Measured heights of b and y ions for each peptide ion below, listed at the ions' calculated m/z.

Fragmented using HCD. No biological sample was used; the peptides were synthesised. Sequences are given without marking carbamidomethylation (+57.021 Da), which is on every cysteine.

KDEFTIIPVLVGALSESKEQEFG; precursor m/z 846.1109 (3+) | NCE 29
<pre>
223.108, 999 [y2]
472.758, 207 [b8 2+]
522.292, 140 [b9 2+]
578.834, 364 [b10 2+]
628.368, 272 [b11 2+]
656.879, 590 [b12 2+]
692.398, 179 [b13 2+]
734.372, 308 [b6]
737.346, 154 [y6]
847.456, 987 [b7]
953.421, 187 [y8]
1029.062, 104 [b19 2+]
1040.453, 388 [y9]
1043.577, 477 [b9]
1093.091, 92 [b20 2+]
1153.537, 113 [y10]
1156.661, 468 [b10]
1157.612, 533 [b21 2+]
1255.730, 82 [b11]
1281.596, 132 [y12]
1383.788, 111 [b13]
</pre>

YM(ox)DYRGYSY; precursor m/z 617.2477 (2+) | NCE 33
<pre>
182.081, 438 [y1]
269.113, 250 [y2]
311.106, 69 [b2]
426.133, 62 [b3]
645.299, 121 [y5]
802.319, 92 [b6]
808.362, 618 [y6]
923.389, 999 [y7]
965.382, 116 [b7]
1052.414, 88 [b8]
1070.425, 243 [y8]
</pre>

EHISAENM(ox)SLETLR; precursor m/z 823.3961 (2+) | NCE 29
<pre>
175.119, 119 [y1]
267.109, 999 [b2]
288.203, 25 [y2]
380.193, 507 [b3]
389.251, 84 [y3]
467.225, 57 [b4]
518.293, 70 [y4]
538.262, 30 [b5]
631.377, 35 [y5]
667.305, 36 [b6]
718.409, 77 [y6]
758.875, 102 [y13 2+]
781.348, 13 [b7]
865.445, 18 [y7]
928.383, 13 [b8]
979.488, 114 [y8]
1108.530, 153 [y9]
1179.567, 159 [y10]
1266.599, 521 [y11]
1379.683, 298 [y12]
</pre>